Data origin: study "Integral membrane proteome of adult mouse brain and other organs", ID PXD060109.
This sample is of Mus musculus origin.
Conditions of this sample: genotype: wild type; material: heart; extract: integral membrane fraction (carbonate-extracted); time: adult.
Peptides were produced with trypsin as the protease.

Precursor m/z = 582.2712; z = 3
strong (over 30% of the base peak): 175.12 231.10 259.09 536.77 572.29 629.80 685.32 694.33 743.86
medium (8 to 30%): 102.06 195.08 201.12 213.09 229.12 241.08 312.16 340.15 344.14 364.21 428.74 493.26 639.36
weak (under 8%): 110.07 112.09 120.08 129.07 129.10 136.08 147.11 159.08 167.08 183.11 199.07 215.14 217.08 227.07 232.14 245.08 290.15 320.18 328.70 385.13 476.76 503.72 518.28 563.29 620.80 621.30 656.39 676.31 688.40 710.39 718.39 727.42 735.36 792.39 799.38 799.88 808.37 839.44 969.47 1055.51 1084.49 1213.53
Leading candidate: EEVEDASEEAPLRDR, 99%
Formula: C70H113N21O31
Theoretical neutral mass: 1743.7911 Da
From protein: Isoform 2 of Sarcalumenin (Srl, Q7TQ48-1)
Taxon: Mus musculus
Observed mass: 1743.792 Da
Interpreted peaks:
102.06  a1+
112.09  R-NH3 immonium
159.08  int(AS)
175.12  y1+
199.07  int(SE-H2O)
201.12  int(EV-CO)
217.08  int(SE)
227.07  int(ED-H2O)
229.12  int(EV)
231.10  a2+
241.08  b2-H2O+
245.08  int(ED)
259.09  b2+
290.15  y2+
320.18  y5-NH3++
328.70  y5++
340.15  b3-H2O+
344.14  int(VED)
364.21  y6++
428.74  y7++
493.26  y8++
536.77  y9++
563.29  y10-H2O++
572.29  y10++
620.80  y11-H2O++
621.30  y11-NH3++
629.80  y11++
639.36  y5-NH3+
656.39  y5+
685.32  y12-H2O++
694.33  y12++
710.39  y6-NH3+
727.42  y6+
743.86  y13++
799.38  y14-H2O++
799.88  y14-H2O++ iso1
808.37  y14++
839.44  y7-NH3+
1055.51  y9-NH3+